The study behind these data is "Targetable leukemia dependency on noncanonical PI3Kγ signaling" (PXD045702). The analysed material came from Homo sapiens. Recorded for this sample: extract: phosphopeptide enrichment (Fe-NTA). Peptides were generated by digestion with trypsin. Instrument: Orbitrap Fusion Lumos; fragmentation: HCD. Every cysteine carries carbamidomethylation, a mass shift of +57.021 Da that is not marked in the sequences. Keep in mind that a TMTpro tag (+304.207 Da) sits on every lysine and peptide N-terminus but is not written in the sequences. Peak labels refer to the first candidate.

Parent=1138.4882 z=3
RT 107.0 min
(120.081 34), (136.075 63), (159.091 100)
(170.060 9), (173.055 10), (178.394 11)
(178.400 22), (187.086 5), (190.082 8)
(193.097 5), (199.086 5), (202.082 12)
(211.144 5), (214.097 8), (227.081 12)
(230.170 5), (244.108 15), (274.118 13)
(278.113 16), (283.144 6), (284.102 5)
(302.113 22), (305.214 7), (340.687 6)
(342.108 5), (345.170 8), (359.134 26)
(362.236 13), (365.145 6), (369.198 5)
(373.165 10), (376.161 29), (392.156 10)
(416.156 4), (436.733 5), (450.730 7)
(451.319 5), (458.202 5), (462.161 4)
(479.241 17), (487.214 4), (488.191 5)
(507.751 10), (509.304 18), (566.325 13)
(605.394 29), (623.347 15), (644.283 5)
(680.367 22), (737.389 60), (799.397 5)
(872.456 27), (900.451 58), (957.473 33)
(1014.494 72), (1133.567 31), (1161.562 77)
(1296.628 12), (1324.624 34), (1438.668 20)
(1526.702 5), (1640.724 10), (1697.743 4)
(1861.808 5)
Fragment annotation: {"y2+": 190.082, "y3+": 376.161, "b1+": 362.236, "b2+": 509.304, "b3+": 566.325, "b4+": 623.347, "b5+": 680.367, "b6+": 737.389, "b7+": 900.451, "b8+": 957.473, "b9+": 1014.494, "b10+": 1161.562, "b11+": 1324.624, "b12+": 1438.668, "b14+": 1640.724, "b15+": 1697.743, "y2-NH3+": 173.055, "y3-NH3+": 359.134, "a7+": 872.456, "a10+": 1133.567, "a11+": 1296.628, "int NS": 202.082, "int WG": 244.108, "int DW-CO": 274.118, "int YN": 278.113, "int DW": 302.113, "int WW-CO": 345.170, "int YNS": 365.145, "int WW": 373.165, "int NYN": 392.156, "int GVDW": 458.202, "int DWW": 488.191, "imm. F": 120.081, "imm. Y": 136.075, "imm. W": 159.091, "whole tag": 305.214}
Possible identities: {"GFGGGGYGGFYNSDGYGGNYNSQGVDWWGN": 0.99}
Matched intensity: 81%
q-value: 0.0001
Observed mass: 3412.443 Da
Residues the ladder does not order: S13-D14, Y16-W27, G29-N30